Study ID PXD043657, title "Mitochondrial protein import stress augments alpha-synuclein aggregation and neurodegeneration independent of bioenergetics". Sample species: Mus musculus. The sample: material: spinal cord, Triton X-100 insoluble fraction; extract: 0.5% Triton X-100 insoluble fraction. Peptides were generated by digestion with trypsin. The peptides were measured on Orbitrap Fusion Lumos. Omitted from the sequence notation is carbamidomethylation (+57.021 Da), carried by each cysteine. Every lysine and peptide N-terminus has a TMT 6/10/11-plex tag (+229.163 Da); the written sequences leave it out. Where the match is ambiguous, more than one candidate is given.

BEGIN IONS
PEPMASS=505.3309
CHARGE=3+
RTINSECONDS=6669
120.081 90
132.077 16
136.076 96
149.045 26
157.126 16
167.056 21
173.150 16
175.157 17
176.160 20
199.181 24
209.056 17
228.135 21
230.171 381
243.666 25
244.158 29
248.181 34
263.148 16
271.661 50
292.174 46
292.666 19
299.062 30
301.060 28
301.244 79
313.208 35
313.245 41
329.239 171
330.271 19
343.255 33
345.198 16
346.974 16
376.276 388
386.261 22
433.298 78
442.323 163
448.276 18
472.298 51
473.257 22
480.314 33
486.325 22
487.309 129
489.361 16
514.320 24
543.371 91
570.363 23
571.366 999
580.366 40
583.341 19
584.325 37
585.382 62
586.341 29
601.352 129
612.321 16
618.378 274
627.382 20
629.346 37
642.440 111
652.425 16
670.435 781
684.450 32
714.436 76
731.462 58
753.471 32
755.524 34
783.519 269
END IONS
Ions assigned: y1 (376.28); y3 (618.38); y4 (731.46); b1 (329.24); b2 (442.32); b3 (571.37); b4 (670.44); b5 (783.52); y2-H2O (486.33); y2-NH3 (487.31); y2-NH3(2+) (244.16); y3-NH3 (601.35); y4-NH3 (714.44); b4-H2O (652.43); a1 (301.24); a3 (543.37); a4 (642.44); a5 (755.52); LN internal (228.14); whole tag (230.17)
Proposed sequence: VLEVLLNQK
Certainty: confident
Formula: C64[13C]8H126N14[15N]2O18
Calculated mass: 1512.9645 Da
Intensity explained: 75%
Bonds covered: 7 of 8
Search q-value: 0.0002
Protein: Sushi domain-containing protein 2 (Susd2, Q9DBX3)
Protein positions: 523-531
Organism: Mus musculus
Observed mass: 1512.971 Da